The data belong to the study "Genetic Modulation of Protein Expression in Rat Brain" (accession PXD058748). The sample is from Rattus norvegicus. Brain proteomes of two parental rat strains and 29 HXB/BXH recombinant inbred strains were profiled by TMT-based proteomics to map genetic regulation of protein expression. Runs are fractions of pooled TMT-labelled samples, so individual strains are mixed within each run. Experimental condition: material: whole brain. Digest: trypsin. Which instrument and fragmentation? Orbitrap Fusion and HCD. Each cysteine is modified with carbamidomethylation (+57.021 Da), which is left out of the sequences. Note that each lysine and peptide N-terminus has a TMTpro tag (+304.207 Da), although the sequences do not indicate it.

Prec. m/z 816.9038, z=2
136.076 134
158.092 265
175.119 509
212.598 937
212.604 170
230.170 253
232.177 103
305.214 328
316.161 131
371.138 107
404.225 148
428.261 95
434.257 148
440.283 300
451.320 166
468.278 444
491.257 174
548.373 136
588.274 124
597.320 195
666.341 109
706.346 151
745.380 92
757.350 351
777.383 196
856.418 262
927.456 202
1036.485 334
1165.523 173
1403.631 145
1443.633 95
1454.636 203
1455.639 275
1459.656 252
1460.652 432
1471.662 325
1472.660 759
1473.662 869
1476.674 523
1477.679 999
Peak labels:
136.08	Imm-Y
158.09	y1-NH3
175.12	y1
305.21	tag ion
316.16	y3-NH3
404.23	y4
440.28	a1
468.28	b1
491.26	y5
588.27	y6-NH3
597.32	b2
706.35	y7
757.35	b3
777.38	y8
856.42	b4
927.46	b5
1036.49	y10
1165.52	y11
Match: YECVATNSAGTR (99%)
Mods: only the fixed ones
Chemical formula: C61[13C]7H110N18[15N]2O24S
Monoisotopic mass: 1631.7898 Da
Mass error: +2.0 ppm
Explained intensity: 38%
Bonds covered: 8 of 11
Residues the ladder does not order: T6-N7, A9-T11